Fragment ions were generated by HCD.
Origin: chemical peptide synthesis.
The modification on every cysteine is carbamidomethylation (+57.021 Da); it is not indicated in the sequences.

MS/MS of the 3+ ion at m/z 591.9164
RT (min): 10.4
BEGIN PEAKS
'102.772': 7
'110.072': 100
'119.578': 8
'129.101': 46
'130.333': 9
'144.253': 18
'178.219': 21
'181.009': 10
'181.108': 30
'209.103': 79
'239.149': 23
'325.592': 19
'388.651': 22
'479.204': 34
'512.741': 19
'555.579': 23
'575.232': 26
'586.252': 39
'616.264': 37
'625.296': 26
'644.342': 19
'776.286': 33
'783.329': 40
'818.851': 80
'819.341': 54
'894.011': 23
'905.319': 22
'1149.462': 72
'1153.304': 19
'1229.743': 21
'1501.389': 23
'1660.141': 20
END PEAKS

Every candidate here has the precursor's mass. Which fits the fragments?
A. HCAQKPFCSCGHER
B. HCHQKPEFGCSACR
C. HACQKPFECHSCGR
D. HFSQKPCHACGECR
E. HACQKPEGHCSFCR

Final answer: C, HACQKPFECHSCGR. Matched b and y ion counts: 5 for A, 1 for B, 11 for C, 1 for D and 6 for E.

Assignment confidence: 0.99
Ion assignments: 110.072 = imm H; 181.108 = a2; 209.103 = b2; 388.651 = y6++; 479.204 = y4; 575.232 = y9++; 586.252 = precursor-NH3+++; 616.264 = y5; 625.296 = b5; 776.286 = y6; 783.329 = y12++; 818.851 = y13++; 905.319 = y7; 1149.462 = y9